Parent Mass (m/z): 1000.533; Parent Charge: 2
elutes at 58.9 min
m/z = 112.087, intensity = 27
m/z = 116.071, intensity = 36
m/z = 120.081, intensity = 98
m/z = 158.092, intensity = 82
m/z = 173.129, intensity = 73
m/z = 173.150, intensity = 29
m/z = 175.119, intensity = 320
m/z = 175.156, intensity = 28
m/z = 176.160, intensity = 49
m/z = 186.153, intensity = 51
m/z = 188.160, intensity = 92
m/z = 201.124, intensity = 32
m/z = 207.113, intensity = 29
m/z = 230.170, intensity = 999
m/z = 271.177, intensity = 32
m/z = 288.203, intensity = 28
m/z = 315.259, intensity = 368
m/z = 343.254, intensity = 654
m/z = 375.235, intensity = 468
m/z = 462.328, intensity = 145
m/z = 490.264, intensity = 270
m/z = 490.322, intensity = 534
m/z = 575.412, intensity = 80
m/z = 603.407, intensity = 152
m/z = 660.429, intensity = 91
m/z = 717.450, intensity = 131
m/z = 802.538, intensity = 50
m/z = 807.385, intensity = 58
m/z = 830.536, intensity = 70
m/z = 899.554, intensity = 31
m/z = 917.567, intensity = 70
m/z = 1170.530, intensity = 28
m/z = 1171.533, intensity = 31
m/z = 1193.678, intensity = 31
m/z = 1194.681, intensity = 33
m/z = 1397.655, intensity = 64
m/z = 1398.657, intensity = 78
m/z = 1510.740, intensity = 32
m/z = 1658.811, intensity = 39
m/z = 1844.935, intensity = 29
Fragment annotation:
m/z 112.087: immonium R-NH3
m/z 120.081: immonium F
m/z 158.092: y(1)-NH3
m/z 173.129: int(LS-CO)
m/z 175.119: y(1)
m/z 201.124: int(LS)
m/z 230.170: intact tag
m/z 271.177: y(2)-NH3
m/z 288.203: y(2)
m/z 315.259: a(1)
m/z 343.254: b(1)
m/z 375.235: y(3)
m/z 462.328: a(2)
m/z 490.264: y(4)
m/z 490.322: b(2)
m/z 575.412: a(3)
m/z 603.407: b(3)
m/z 660.429: b(4)
m/z 717.450: b(5)
m/z 802.538: a(6)
m/z 807.385: y(7)
m/z 830.536: b(6)
m/z 899.554: b(7)-H2O
m/z 917.567: b(7)
m/z 1170.530: y(10)
m/z 1171.533: y(10) isotope
m/z 1193.678: b(9)
m/z 1194.681: b(9) isotope
m/z 1397.655: y(13)
m/z 1398.657: y(13) isotope
m/z 1510.740: y(14)
Hits: {"(tmt)-LFIGGLSFETTDDSLR": 0.99}
Mods: a TMT 6/10/11-plex tag on the N-terminus
Molecular formula: C87[13C]4H143N20[15N]O29
Calculated mass: 1999.0465 Da
Cleavages seen: 12 of 15
Neutral mass: 1999.051 Da
Order not shown by the fragments: F8-E9, T10-D12

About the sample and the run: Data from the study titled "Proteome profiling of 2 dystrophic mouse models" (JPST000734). The sample was obtained from Mus musculus. Sample details: strain: C57BL/6 background; material: tibialis anterior muscle; health: mixed: healthy and Duchenne muscular dystrophy models; time: 80 weeks of age; multiplexed genotypes: wild type, mdx, mdx52 (3 mice each); fraction: IEF fraction 16. The enzyme used for digestion was trypsin. Which instrument and fragmentation? Q Exactive and HCD.